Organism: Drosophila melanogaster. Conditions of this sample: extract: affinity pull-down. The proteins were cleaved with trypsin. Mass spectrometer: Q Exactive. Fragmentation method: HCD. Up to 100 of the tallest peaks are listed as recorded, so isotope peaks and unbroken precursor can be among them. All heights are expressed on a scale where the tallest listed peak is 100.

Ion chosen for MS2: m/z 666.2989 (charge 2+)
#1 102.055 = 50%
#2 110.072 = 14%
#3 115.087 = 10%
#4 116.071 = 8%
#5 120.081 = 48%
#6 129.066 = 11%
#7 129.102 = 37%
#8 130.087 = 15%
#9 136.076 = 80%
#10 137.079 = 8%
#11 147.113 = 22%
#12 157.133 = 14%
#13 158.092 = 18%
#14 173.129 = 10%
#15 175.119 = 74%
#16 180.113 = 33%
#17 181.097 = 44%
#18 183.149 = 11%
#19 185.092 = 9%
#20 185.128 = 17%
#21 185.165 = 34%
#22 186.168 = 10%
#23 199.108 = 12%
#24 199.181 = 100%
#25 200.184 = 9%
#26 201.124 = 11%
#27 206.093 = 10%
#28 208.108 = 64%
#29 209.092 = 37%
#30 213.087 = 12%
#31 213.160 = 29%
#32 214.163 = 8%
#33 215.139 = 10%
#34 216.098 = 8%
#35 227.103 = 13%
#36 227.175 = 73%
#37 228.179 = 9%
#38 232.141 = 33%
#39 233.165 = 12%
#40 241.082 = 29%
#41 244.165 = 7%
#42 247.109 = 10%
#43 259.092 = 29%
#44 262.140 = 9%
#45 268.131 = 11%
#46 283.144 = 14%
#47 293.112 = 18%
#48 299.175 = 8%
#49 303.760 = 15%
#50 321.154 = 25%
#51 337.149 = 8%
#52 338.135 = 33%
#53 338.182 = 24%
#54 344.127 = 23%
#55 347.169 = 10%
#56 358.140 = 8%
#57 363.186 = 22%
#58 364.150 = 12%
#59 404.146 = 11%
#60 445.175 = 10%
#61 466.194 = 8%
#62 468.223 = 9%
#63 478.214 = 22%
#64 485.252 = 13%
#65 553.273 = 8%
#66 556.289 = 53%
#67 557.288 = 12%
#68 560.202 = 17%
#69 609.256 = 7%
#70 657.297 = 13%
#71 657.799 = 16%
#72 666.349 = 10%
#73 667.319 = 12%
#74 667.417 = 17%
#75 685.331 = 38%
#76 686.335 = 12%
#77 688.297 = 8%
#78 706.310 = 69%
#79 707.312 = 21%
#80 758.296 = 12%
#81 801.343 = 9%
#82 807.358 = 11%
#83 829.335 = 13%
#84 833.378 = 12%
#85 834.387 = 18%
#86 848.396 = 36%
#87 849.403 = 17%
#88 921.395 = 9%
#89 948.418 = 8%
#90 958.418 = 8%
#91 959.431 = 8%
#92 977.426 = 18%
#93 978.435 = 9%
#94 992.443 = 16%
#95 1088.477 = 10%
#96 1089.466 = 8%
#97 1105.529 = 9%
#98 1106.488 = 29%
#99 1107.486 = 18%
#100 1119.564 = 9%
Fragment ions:
y1 +R: 175.119
y2 +Y: 338.182
y3 +F: 485.252
y4 +A: 556.289
y5 +E: 685.331
y6 +Y: 848.396
y8 +EE: 1106.488
y1-NH3: 158.092
y2-NH3: 321.154
y3-NH3: 468.223
y8-H2O: 1088.477
b2-H2O: 208.108
b2-NH3: 209.092
b3-H2O: 337.149
b3-NH3: 338.135
b4-H2O: 466.194
b6-H2O: 758.296
b7-H2O: 829.335
p-H2O^2: 657.297
internal YEA: 364.150
immonium E: 102.055
immonium F: 120.081
immonium Y: 136.076
immonium Y isotope: 137.079
y4 isotope: 557.288
p-H2O^2 isotope: 657.799
y5 isotope: 686.335
y6 isotope: 849.403
y8 isotope: 1107.486
Possible peptides:
1. QPEEYEAFYR (99%)
Modifications: none; Formula: C61H82N14O20; Intensity explained: 39%; Bonds covered: 7 of 9; Taxon: Drosophila melanogaster; Observed mass: 1330.583 Da; Residues whose order the peaks leave open: Q1-P2
Probably co-isolated: ILIANTPMDTDK, charge 2, m/z 666.35; its peaks: y1 147.113, b2 227.175, y2 262.140, y3 363.186, y4 478.214, y5 609.256, y6 706.310, y7 807.358, y8 921.395, y9 992.443